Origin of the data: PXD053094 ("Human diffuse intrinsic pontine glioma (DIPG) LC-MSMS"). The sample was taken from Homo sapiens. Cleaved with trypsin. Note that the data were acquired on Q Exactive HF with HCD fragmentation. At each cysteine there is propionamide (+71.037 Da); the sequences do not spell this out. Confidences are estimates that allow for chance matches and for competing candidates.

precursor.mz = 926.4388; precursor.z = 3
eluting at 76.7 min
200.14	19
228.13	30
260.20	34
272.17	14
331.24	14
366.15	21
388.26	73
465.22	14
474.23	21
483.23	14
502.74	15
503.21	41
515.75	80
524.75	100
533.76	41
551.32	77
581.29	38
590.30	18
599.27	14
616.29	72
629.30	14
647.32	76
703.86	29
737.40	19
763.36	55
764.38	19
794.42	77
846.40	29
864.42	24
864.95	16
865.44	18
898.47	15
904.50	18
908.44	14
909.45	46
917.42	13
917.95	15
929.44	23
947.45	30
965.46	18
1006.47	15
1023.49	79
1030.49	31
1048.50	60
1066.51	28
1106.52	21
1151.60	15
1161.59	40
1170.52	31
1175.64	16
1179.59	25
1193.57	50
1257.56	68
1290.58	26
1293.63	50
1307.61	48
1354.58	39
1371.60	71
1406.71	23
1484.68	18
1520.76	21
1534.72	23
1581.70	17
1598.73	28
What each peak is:
524.75 b9-H2O^2
1023.49 y9
794.42 y7
551.32 y5
647.32 b11^2
388.26 y4
616.29 b5
1371.60 y12
1257.56 y11
1048.50 b9-H2O
763.36 b6
1193.57 y11-CH4SO
1293.63 b11
1307.61 b23-NH3^2
909.45 y8
503.21 b4
533.76 b9^2
1161.59 b10-H2O
1354.58 y12-NH3
581.29 b10-H2O^2
260.20 y2
1170.52 y10
947.45 b8-H2O
228.13 int. IN
846.40 b7-H2O
703.86 b12^2
1598.73 y14
1066.51 b9
1179.59 b10
864.42 b7
1406.71 b12
1520.76 b13
1106.52 y10-CH4SO
366.15 b3
474.23 b8-H2O^2
200.14 int. IN-CO
737.40 y6
590.30 b10^2
1484.68 y13
965.46 b8
1581.70 y14-NH3
1006.47 y9-NH3
1151.60 a10
331.24 y3
599.27 b5-NH3
483.23 b8^2
Peptide call: NNHHLFTTTINLNSM(ox)NDGWYGALK - firm
Modified residues: oxidation on M15 | Calculated mass: 2776.3027 Da | Mass error: -2.9 ppm | Share of listed intensity explained: 82% | Backbone bonds with an ion: 20 of 23 | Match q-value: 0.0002 | From protein: Tight junction protein 1 (TJP1, Q07157) | Species: Homo sapiens | Residues the ladder does not order: N1-H3, L23-K24